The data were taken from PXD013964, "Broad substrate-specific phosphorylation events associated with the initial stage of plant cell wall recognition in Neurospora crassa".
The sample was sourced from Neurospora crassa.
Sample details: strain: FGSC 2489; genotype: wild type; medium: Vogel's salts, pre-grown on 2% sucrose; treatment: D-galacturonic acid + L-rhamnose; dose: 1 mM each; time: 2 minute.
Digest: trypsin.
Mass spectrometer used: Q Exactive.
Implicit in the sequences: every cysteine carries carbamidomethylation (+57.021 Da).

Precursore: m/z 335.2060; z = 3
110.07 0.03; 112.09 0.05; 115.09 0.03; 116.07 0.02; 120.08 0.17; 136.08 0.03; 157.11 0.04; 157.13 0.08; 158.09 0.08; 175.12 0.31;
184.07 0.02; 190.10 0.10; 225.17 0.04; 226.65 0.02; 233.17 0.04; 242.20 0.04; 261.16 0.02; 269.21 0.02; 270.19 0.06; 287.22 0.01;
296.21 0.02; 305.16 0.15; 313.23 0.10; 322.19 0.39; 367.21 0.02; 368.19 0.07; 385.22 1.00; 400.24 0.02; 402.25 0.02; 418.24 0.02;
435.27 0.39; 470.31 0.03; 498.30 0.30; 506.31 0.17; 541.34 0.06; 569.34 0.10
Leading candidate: RLDIAIFR, 99%
Formula: C46H78N14O11; Calculated mass: 1002.5974 Da; Precursor error: -1.3 ppm; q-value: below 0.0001; Protein match: Small ribosomal subunit protein uS4m (NAM9, Q7SA90); Position in protein: 143-150; Neutral mass: 1002.596 Da; Order not fixed by the main ion series: R1-L2
What each peak is: {"y1": 175.12, "y2": 322.19, "y3": 435.27, "y4": 506.31, "b2": 270.19, "b3": 385.22, "b4": 498.30, "b5": 569.34, "y1-H2O": 157.11, "y1-NH3": 158.09, "y2-NH3": 305.16, "y3-NH3": 418.24, "b3-H2O": 367.21, "b3-NH3": 368.19, "a2": 242.20, "a4": 470.31, "a5": 541.34, "int(IF-CO)": 233.17, "int(IF)": 261.16, "Imm-R-NH3": 112.09, "Imm-F": 120.08}